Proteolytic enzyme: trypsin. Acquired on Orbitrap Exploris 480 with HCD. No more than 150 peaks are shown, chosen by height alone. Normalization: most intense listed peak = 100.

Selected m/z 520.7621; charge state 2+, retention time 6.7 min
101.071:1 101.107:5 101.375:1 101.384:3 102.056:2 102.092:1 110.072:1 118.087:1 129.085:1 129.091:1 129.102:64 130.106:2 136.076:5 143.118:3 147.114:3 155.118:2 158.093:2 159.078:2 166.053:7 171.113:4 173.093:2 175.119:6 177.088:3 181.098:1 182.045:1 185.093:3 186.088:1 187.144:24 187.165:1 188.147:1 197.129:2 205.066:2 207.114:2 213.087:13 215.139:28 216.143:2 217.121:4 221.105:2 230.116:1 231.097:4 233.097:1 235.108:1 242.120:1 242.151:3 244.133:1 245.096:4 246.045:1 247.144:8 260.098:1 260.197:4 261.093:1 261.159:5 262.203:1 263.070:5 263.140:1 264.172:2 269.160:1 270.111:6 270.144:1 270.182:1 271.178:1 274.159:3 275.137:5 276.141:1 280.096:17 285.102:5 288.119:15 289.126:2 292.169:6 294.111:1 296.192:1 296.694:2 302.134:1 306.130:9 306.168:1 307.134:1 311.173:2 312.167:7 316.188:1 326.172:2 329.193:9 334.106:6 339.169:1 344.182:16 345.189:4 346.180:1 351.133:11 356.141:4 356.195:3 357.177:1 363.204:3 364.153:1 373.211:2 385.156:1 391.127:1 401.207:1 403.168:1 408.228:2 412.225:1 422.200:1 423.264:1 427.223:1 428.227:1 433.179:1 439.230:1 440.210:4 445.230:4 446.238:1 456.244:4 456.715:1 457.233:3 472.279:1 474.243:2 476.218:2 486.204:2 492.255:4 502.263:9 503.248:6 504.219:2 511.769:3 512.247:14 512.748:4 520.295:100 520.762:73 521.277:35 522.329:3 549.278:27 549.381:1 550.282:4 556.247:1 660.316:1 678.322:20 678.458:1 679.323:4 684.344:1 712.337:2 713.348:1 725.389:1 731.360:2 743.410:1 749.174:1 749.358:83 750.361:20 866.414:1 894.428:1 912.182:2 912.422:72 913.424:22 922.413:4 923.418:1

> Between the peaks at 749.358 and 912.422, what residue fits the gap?
The separation is 163.064, consistent with tyrosine (Y) at residue mass 163.063.

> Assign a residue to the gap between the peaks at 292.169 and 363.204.
The match is alanine (A): gap 71.035, residue mass 71.037.

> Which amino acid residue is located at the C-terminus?
Residue: arginine (R).

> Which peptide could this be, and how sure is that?
KYAEGYPGR 99%

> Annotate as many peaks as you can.
y1 = 175.119 | y3 = 329.193 | y5 = 549.278 | y6 = 678.322 | y7 = 749.358 | y8 = 912.422 | y8²⁺ = 456.715 | b2 = 292.169 | b3 = 363.204 | b5²⁺ = 275.137 | b6 = 712.337 | b8 = 866.414 | y1-NH3 = 158.093 | y3-NH3 = 312.167 | y4-H2O = 474.243 | y6-H2O = 660.316 | b2-H2O = 274.159 | b3-NH3 = 346.180 | a1 = 101.107 | a2 = 264.172 | precursor-NH3²⁺ = 512.247 | precursor²⁺ = 520.762 | YA-CO internal = 207.114 | YA internal = 235.108 | YAE internal = 364.153 | E immonium = 102.056 | Y immonium = 136.076 | precursor-NH3²⁺ M+1 = 512.748 | y5 M+1 = 550.282 | y6 M+1 = 679.323 | y7 M+1 = 750.361 | y8 M+1 = 913.424

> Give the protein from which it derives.
Serine hydroxymethyltransferase (glyA, A0A1M4YJM7, Desulfofundulus australicus), residues 53 to 61 (shared; other genes: 3).

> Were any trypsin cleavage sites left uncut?
Missed after K1; count 1.

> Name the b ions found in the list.
b2, b3, b5, b6 and b8.

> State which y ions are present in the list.
y1, y3, y5, y6, y7 and y8.